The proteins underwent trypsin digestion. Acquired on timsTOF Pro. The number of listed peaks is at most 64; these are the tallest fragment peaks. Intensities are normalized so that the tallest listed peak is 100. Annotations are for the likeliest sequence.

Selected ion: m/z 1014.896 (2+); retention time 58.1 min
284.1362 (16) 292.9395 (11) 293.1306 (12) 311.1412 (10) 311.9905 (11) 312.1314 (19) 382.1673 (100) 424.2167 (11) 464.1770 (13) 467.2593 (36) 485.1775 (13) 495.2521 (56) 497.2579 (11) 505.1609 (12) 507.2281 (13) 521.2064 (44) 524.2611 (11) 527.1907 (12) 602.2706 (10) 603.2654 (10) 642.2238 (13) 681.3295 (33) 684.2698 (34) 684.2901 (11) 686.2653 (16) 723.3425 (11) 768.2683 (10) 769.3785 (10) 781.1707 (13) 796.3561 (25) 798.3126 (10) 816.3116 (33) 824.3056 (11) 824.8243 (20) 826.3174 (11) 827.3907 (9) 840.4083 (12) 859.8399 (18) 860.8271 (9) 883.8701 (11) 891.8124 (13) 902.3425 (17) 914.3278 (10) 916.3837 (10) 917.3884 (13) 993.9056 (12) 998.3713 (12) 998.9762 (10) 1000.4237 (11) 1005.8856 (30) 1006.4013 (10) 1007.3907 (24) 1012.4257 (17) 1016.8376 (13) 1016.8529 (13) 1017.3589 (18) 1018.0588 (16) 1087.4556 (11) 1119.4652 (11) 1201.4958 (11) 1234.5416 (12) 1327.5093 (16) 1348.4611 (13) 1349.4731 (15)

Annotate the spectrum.
y4 at 521.2064, y5 at 684.2698, y7 at 902.3425, y8 at 1017.3589, y11 at 1348.4611, y13 2+ at 824.3056, y14 2+ at 859.8399, b3 at 382.1673, b4 at 495.2521, b5 at 681.3295, b6 at 796.3561, b8 at 1012.4257, b11-H2O at 1327.5093, a4 at 467.2593, precursor-H2O 2+ at 1005.8856, y11 isotope at 1349.4731

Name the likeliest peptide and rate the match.
FYAIWDDTDSMYGEC[Carbamidomethyl]R 0.99

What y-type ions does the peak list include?
y4, y5, y7, y8, y11, y13 and y14.

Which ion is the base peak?
Ion b3 is the peak at m/z 382.1673: the first 3 residues (FYA), charge 1+.

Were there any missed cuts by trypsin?
None.